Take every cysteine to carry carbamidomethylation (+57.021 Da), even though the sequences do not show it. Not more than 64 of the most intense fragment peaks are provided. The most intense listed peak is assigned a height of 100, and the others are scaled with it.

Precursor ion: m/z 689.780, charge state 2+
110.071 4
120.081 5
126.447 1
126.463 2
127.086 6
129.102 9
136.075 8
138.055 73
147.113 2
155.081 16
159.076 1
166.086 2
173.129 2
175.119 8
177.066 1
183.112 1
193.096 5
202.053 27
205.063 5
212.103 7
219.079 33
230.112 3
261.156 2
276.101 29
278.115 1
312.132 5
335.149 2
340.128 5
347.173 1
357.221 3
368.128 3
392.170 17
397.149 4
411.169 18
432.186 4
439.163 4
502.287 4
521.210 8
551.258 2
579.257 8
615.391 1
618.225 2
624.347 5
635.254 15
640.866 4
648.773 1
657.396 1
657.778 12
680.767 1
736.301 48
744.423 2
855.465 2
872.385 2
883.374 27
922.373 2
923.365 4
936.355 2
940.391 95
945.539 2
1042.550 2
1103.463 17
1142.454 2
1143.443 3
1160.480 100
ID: AM(ox)GYGFTNEGCR
Match probability: 0.99
Not ruled out: none found
Modifications: oxidation on M2; Chemical formula: C56H83N17O20S2; Calculated mass: 1377.5442 Da; Explained intensity: 73%; Backbone bonds with an ion: 10 of 11; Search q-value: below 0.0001; Organism: Sordaria macrospora; Observed mass: 1377.545 Da
Labelled peaks: y1 at 175.12, y2 at 335.15, y3 at 392.17, y4 at 521.21, y5 at 635.25, y6 at 736.30, y7 at 883.37, y8 at 940.39, y9 at 1103.46, y10 at 1160.48, b2 at 219.08, b3 at 276.10, b4 at 439.16, y5-NH3 at 618.23, y8-H2O at 922.37, y8-NH3 at 923.37, y10-H2O at 1142.45, y10-NH3 at 1143.44, b2-CH4SO at 155.08, b3-CH4SO at 212.10, b5-CH4SO at 432.19, b6-CH4SO at 579.26, a4 at 411.17, parent-CH4SO++ at 657.78, parent-H2O++ at 680.77, M(ox)G internal at 205.06, GYG internal at 278.12, M(ox)GY internal at 368.13, imm F at 120.08, imm Y at 136.08

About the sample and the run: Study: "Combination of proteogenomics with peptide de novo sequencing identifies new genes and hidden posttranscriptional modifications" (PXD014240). Derived from Sordaria macrospora. Recorded for this sample: strain: R19027 (wild type); genotype: wild type; genome: PRJNA391581; material: mycelium; time: 7 days; medium: BMM liquid medium; method: trypsin digestion, pH 8. Protein digestion was performed with trypsin.